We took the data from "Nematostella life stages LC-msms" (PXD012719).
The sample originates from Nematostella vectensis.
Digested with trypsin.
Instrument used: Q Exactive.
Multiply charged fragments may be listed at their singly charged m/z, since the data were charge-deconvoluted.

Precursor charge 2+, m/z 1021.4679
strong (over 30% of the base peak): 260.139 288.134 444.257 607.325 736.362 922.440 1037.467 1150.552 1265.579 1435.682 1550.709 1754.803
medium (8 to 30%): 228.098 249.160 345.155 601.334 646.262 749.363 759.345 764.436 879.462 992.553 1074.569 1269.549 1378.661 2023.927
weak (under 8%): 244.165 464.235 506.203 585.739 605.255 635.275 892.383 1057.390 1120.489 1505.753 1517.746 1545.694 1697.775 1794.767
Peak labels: 260.139 = a2; 288.134 = b2; 345.155 = b3; 444.257 = y4; 506.203 = int(WGFD); 607.325 = y5; 646.262 = b6-H2O; 736.362 = y6; 759.345 = b7-H2O; 892.383 = b8; 922.440 = y7; 1037.467 = y8; 1120.489 = b10; 1150.552 = y9; 1265.579 = y10; 1378.661 = y11; 1435.682 = y12; 1550.709 = y13; 1697.775 = y14; 1754.803 = y15
Best match: TWGFDGLDLDWEYPATR [almost certain]
Matched intensity: 83% | Cleavages seen: 12 of 16 | Neutral mass: 2040.921 Da | Residues the ladder does not order: T1-W2, P14-R17